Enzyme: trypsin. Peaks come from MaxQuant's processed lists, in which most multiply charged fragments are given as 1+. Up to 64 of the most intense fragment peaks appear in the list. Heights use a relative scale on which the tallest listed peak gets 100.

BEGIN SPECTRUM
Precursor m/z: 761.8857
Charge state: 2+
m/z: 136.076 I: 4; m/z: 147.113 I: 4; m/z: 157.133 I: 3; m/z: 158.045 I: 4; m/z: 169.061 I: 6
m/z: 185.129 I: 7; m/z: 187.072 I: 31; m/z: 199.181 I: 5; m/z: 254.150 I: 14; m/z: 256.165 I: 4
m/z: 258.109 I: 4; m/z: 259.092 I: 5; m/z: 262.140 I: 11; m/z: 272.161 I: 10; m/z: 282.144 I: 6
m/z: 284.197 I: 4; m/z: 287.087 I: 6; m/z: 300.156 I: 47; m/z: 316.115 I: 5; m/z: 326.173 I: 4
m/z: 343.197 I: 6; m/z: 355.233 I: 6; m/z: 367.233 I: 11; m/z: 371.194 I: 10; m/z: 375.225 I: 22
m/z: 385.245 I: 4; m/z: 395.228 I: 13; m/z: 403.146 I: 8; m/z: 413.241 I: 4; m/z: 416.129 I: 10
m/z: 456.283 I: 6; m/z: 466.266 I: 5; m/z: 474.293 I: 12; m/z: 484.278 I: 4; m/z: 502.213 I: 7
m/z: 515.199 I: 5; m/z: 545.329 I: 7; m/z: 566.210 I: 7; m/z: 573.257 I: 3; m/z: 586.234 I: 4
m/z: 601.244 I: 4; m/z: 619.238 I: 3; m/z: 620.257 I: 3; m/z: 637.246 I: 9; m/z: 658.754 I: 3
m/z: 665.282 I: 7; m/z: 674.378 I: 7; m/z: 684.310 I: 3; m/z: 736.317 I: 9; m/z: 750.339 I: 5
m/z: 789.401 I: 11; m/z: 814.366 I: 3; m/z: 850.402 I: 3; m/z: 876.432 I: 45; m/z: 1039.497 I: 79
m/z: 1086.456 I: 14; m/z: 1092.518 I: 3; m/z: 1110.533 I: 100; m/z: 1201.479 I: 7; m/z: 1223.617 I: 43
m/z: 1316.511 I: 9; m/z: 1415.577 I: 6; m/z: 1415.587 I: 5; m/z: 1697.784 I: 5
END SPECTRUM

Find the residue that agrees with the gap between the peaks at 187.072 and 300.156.
The separation is 113.084, consistent with leucine or isoleucine (L/I) at residue mass 113.084.

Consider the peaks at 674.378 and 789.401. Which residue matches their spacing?
Between the peaks lies a gap of 115.023, matching aspartate (D), for which the residue mass is 115.027.

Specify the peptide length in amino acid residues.
14 residues long.

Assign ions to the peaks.
imm(Y) (136.076), y1 (147.113), int(IA-CO) (157.133), b2-H2O (169.061), int(IA) (185.129), b2 (187.072), y2 (262.140), a3 (272.161), b3-H2O (282.144), int(GII) (284.197), b3 (300.156), int(DEA) (316.115), int(GIIA) (355.233), y3 (375.225), a4 (385.245), b4-H2O (395.228), int(SDEA) (403.146), b4 (413.241), y4-H2O (456.283), b5-H2O (466.266), y4 (474.293), b5 (484.278), y5 (545.329), y6 (674.378), y7 (789.401), y8 (876.432), y9 (1039.497), y10-H2O (1092.518), y10 (1110.533), y11 (1223.617)

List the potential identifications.
* EGIIAYSDEAVLDK - firm